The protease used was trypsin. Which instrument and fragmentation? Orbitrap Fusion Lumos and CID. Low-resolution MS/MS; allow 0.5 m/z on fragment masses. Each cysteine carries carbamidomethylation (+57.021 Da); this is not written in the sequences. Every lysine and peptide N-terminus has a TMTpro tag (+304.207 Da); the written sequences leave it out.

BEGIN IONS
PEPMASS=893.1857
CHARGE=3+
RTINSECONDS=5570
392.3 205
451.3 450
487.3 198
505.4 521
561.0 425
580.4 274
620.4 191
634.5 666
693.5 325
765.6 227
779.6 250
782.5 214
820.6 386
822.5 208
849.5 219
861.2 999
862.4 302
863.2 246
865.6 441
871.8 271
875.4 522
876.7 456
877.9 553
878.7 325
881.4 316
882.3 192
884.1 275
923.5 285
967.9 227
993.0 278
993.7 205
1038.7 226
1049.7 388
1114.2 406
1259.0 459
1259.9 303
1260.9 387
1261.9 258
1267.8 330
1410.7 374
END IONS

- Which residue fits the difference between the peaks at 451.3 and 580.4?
  The residue mass of glutamate (E) is 129.0, which matches the gap of 129.1.

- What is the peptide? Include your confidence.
  * KVVGQFPFQDTELEK - very strong

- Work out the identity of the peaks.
  451.3 [y1+] | 580.4 [y2+] | 693.5 [y3+] | 822.5 [y4+] | 923.5 [y5+] | 1038.7 [y6+] | 1410.7 [y9+] | 779.6 [y10++] | 871.8 [y12++] | 561.0 [b5++] | 1267.8 [b6+] | 634.5 [b6++] | 820.6 [b9++] | 877.9 [b10++] | 993.0 [b12++] | 1049.7 [b13++] | 1114.2 [b14++]

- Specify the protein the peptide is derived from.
  Exocyst complex component (Exoc6b, A0ABK0M2U2), residues 466 to 480.

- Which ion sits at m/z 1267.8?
  m/z 1267.8 corresponds to b6+, i.e. the first 6 residues (KVVGQF), charge 1+.

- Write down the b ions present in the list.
  b5, b6, b9, b10, b12, b13 and b14.